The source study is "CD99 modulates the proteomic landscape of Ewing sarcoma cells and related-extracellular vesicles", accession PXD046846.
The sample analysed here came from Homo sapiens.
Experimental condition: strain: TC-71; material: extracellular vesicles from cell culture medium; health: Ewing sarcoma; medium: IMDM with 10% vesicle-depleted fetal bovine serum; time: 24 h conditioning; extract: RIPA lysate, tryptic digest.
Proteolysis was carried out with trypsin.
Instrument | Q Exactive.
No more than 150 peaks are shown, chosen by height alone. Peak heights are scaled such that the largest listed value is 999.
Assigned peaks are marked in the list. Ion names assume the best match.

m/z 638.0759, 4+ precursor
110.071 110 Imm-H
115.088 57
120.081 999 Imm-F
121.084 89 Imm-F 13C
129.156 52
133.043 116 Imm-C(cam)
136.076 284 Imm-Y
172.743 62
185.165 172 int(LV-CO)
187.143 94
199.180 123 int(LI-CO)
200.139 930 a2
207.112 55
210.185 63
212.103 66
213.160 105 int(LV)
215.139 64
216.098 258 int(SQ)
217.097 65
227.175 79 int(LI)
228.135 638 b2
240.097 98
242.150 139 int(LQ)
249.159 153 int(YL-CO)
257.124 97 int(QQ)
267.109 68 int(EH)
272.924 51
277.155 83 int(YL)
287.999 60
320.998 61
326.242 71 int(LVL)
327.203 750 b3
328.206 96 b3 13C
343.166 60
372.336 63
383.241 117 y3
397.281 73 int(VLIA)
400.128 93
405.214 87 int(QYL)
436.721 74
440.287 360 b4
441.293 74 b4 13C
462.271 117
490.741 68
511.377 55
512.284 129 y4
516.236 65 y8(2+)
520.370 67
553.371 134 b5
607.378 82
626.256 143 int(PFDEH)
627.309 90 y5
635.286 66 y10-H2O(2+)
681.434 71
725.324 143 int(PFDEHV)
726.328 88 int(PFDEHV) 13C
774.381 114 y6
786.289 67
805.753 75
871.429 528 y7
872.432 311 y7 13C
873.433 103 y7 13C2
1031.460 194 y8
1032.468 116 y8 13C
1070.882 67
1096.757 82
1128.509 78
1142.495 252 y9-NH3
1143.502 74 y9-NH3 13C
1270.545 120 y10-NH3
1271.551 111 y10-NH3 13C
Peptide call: (+57.02)-GLVLIAFSQYLQQC(+57.02)PFDEHVK, moderate, 75%; or another sequence or form, very weak, 25%